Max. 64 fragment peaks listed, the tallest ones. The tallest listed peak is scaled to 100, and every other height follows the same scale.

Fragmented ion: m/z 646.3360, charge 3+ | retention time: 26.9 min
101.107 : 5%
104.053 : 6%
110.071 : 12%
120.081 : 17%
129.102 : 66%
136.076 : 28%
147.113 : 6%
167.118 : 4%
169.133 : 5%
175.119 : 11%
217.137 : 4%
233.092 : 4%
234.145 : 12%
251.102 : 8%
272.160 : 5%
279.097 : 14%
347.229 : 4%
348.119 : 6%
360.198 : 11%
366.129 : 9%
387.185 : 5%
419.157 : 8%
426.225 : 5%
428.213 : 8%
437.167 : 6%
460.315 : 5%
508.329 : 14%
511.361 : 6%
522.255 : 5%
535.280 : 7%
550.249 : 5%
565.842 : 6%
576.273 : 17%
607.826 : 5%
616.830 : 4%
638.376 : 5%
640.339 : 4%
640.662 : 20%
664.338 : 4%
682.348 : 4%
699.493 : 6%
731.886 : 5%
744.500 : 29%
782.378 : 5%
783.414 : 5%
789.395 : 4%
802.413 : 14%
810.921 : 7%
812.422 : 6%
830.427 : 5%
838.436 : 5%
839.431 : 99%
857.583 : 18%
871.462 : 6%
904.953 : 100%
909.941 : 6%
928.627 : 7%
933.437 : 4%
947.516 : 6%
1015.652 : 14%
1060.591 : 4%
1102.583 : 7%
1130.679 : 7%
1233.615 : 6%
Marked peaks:
mz,ion
175.119,y1 +R
360.198,y3 +NA
576.273,y5 +TD
810.921,y14^2
839.431,y15^2 +G
904.953,y16^2 +M
731.886,b13^2
789.395,b14^2 +D
802.413,y14-17^2
830.427,y15-18^2
101.107,a1
640.662,parent-17^3
104.053,imm M
120.081,imm F
Best match: KMGGTFILRIEDTDNAR
Match probability: 99%
Modified residues: none
Elemental formula: C82H137N25O27S
Calculated monoisotopic mass: 1935.9836 Da
Mass error: +1.3 ppm
Explained intensity: 43%
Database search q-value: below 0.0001
Protein match: Glutamate--tRNA ligase (gltX, B2UN91)
Observed mass: 1935.986 Da
Order not shown by the fragments: G4-D12, N15-A16

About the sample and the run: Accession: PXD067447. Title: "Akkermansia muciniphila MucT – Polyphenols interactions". Sample source (organism): Akkermansia muciniphila ATCC BAA-835. Recorded for this sample: strain: MucT (ATCC BAA-835); material: cells; medium: basal medium; treatment: vehicle control; time: 21 h. Protein cleavage by trypsin. Acquisition details: instrument Orbitrap Exploris 480, fragmentation HCD.